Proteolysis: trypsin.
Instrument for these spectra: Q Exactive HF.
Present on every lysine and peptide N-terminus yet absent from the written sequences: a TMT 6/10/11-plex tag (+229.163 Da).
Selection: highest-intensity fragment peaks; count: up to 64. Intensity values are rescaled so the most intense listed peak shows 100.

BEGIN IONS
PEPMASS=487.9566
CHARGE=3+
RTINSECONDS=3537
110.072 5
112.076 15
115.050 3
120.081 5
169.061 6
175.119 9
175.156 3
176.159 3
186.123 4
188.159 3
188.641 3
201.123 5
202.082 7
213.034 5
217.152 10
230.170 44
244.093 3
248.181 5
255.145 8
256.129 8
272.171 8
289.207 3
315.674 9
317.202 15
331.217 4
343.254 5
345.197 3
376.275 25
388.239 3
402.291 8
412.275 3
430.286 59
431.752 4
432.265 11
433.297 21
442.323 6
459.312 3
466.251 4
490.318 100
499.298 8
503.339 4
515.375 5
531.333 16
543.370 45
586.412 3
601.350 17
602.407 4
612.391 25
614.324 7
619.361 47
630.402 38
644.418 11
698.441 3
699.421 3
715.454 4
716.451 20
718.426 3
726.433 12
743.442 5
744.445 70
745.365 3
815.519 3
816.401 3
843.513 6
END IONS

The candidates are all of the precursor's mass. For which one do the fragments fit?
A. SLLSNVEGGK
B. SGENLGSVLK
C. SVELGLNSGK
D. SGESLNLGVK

Answer: A, SLLSNVEGGK. Count the b and y ions that match: 13 for A, 3 for B, 5 for C and 3 for D.

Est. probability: 0.99
Labelled peaks: 376.275 = y1, 188.641 = y1++, 433.297 = y2, 217.152 = y2++, 490.318 = y3, 619.361 = y4, 718.426 = y5, 317.202 = b1, 430.286 = b2, 543.370 = b3, 630.402 = b4, 744.445 = b5, 843.513 = b6, 601.350 = y4-H2O, 412.275 = b2-H2O, 612.391 = b4-H2O, 726.433 = b5-H2O, 289.207 = a1, 402.291 = a2, 515.375 = a3, 602.407 = a4, 716.451 = a5, 815.519 = a6, 115.050 = int. GG, 201.123 = int. LS, 202.082 = int. SN, 244.093 = int. EGG, 230.170 = whole tag
Likely also present: TTVLAMDQVPR, charge 3, m/z 487.27; its peaks: 175.119 = y1, 272.171 = y2, 432.265 = b2, 499.298 = y4, 531.333 = b3, 614.324 = y5, 644.418 = b4, 715.454 = b5, 745.365 = y6, 816.401 = y7